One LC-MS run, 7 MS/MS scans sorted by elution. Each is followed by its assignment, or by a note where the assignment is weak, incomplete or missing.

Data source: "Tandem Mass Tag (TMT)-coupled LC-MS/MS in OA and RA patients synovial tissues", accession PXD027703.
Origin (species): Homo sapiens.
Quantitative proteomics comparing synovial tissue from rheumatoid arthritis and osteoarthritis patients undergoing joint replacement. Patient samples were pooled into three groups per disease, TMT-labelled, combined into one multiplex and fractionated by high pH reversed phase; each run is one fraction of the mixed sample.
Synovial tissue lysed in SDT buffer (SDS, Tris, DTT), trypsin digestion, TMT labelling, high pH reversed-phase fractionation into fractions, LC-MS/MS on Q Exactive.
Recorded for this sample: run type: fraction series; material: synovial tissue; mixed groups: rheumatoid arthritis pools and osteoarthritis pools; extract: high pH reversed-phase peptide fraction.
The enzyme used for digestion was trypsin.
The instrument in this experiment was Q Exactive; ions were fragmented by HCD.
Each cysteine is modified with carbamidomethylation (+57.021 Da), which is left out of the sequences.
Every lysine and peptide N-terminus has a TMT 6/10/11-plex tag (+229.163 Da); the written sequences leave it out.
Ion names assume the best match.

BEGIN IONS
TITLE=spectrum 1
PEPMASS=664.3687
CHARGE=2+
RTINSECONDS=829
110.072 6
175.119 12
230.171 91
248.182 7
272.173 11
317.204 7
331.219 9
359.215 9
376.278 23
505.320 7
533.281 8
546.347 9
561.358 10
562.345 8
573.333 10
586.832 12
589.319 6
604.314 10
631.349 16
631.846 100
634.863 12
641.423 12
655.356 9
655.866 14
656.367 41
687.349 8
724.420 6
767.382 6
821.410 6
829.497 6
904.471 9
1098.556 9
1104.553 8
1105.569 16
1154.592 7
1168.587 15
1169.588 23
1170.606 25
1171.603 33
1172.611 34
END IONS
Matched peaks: 376.278 (y1 +K) | 561.358 (y3 +GQ) | 724.420 (y4 +Y) | 317.204 (b1 +S) | 533.281 (b3 +SE) | 604.314 (b4 +A) | 767.382 (b5 +Y) | 230.171 (intact tag)
Shortlist:
1. SSEAYGQK (likely)

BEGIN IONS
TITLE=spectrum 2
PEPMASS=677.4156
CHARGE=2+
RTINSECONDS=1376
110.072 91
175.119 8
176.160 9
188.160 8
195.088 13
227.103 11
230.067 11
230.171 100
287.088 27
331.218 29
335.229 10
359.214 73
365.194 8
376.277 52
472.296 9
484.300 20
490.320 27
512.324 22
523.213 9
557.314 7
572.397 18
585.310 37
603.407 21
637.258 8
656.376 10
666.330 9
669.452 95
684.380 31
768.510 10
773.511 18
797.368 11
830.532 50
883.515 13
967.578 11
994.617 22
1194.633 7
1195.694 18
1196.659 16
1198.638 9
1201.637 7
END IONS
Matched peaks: 376.277 (y1 +K) | 572.397 (y3 +PV) | 669.452 (y4 +P) | 335.229 (y4^2) | 994.617 (y7 +PEV) | 359.214 (b1 +E) | 585.310 (b3 +PE) | 684.380 (b4 +V) | 331.218 (a1) | 557.314 (a3) | 230.171 (intact tag)
Shortlist:
1. EPEVPPVK via the M+1 peak (near certain)
Calculated mass: 1351.8117 Da; Matched intensity: 49%; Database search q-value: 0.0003; Source protein: Isoform 12 of Titin (TTN, Q8WZ42-12); Residues the ladder does not order: P2-E3, P6-V7

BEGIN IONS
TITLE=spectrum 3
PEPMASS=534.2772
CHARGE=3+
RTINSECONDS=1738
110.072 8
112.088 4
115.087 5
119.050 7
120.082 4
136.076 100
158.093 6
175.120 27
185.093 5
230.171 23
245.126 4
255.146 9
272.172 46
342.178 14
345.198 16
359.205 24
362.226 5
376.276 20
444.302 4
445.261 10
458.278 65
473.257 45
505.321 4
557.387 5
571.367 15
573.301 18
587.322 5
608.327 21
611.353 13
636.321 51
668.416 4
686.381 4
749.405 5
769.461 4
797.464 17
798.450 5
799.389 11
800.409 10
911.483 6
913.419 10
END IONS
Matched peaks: 175.120 (y1 +R) | 359.205 (y3 +PS) | 458.278 (y4 +V) | 573.301 (y5 +D) | 686.381 (y6 +I) | 345.198 (b1 +D) | 473.257 (b2 +Q) | 636.321 (b3 +Y) | 799.389 (b4 +Y) | 913.419 (b5 +N) | 158.093 (y1-NH3) | 245.126 (y2-NH3) | 342.178 (y3-NH3) | 445.261 (a2) | 608.327 (a3) | 185.093 (int PS) | 112.088 (R-NH3 immonium) | 136.076 (Y immonium) | 230.171 (intact tag)
Shortlist:
1. DQYYNIDVPSR via the M+2 peak (near certain)
Calculated mass: 1597.7939 Da; Matched intensity: 70%; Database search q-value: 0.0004; Source protein: Proteoglycan 4 (PRG4, Q92954); Residues the ladder does not order: P9-S10

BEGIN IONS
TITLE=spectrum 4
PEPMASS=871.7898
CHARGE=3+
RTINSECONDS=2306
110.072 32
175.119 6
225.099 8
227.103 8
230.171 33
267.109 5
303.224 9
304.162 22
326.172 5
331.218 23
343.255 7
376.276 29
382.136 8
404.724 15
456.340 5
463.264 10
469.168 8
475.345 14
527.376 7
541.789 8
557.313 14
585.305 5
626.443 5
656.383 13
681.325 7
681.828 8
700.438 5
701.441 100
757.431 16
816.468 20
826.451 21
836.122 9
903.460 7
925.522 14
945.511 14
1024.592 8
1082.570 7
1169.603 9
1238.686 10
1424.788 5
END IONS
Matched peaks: no ion series assigned
Shortlist: unassigned

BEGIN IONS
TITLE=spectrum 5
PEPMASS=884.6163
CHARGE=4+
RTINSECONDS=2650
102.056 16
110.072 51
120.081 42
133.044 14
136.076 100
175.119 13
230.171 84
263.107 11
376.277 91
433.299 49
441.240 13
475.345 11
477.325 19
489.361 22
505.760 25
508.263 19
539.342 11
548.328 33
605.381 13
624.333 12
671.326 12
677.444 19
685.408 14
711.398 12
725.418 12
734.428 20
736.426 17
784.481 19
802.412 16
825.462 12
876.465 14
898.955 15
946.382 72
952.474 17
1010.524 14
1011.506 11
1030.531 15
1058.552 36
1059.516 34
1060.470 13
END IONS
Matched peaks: 376.277 (y1 +K) | 433.299 (y2 +G) | 548.328 (y3 +D) | 711.398 (y4 +Y) | 1011.506 (y7 +GEN) | 508.263 (b2 +YD) | 671.326 (b3 +Y) | 946.382 (b5 +CD) | 102.056 (E immonium) | 110.072 (H immonium) | 133.044 (C(cam) immonium) | 136.076 (Y immonium) | 230.171 (intact tag)
Shortlist:
1. YDYCDILECEEECMHCSGENYDGK via the M+1 peak (very likely)
Calculated mass: 3533.4232 Da; Matched intensity: 54%; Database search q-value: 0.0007; Source protein: Plasminogen (PLG, P00747); Residues the ladder does not order: Y1-D2, C4-D5, I6-S17, G18-N20

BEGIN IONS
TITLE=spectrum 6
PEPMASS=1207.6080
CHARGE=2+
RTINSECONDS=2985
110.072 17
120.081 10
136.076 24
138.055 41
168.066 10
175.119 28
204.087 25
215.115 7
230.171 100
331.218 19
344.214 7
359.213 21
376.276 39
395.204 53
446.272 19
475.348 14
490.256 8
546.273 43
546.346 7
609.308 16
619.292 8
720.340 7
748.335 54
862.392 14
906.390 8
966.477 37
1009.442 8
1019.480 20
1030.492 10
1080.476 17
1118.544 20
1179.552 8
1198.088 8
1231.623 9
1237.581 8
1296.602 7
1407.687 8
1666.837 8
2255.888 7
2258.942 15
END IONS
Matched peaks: 175.119 (y1 +R) | 395.204 (y3 +YG) | 966.477 (y8) | 344.214 (b2 +GG) | 546.273 (b4 +SD) | 748.335 (b6 +SD) | 906.390 (b8 +AS) | 1019.480 (b9 +L) | 1118.544 (b10 +V) | 1231.623 (b11 +I) | 215.115 (y2-NH3) | 1198.088 (parent-H2O^2) | 136.076 (Y immonium) | 230.171 (intact tag)
Shortlist:
1. GGSDSDASLVITDLTLEDYGR via the M+1 peak (near certain)
Calculated mass: 2412.1859 Da; Matched intensity: 53%; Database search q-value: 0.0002; Source protein: Hyaluronan and proteoglycan link protein 1 (HAPLN1, P10915); Residues the ladder does not order: G1-G2, S3-D4, S5-D6, A7-S8, T12-D13, L14-D18, Y19-G20

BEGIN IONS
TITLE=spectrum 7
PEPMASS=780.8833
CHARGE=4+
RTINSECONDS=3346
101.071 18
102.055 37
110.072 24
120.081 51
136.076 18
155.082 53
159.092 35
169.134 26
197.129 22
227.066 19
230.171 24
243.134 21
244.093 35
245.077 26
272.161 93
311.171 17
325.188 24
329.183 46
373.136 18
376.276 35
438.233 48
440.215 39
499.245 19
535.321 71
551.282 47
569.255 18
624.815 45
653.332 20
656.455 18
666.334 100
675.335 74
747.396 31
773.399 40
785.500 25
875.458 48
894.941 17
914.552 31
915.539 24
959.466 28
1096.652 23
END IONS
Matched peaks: 272.161 (y3 +PGV) | 329.183 (y4 +G) | 959.466 (y9) | 535.321 (b3 +APH) | 747.396 (b5 +PD) | 875.458 (b6 +Q) | 438.233 (b6^2) | 551.282 (b8^2 +PE) | 624.815 (b9^2 +F) | 675.335 (b10^2 +T) | 773.399 (b12^2 +PV) | 894.941 (b14^2 +QD) | 311.171 (y4-H2O) | 666.334 (b10-H2O^2) | 155.082 (int GP) | 169.134 (int PV-CO) | 197.129 (int PV) | 227.066 (int DE-H2O) | 243.134 (int EL) | 244.093 (int DQ) | 245.077 (int DE) | 325.188 (int PVQ) | 373.136 (int QDE) | 440.215 (int PVQD) | 569.255 (int PVQDE) | 101.071 (Q immonium) | 102.055 (E immonium) | 110.072 (H immonium) | 120.081 (F immonium) | 159.092 (W immonium) | 230.171 (intact tag)
Shortlist:
1. APHPDQPEFTPVQDELEAMELWGPGV via the M+2 peak (very likely)
Calculated mass: 3117.4956 Da; Matched intensity: 85%; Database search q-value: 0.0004; Source protein: Collagen alpha-1(XIV) chain (COL14A1, Q05707); Residues the ladder does not order: A1-H3, P4-D5, P7-E8, P11-V12, Q13-D14, E15-E17, A18-W22, P24-V26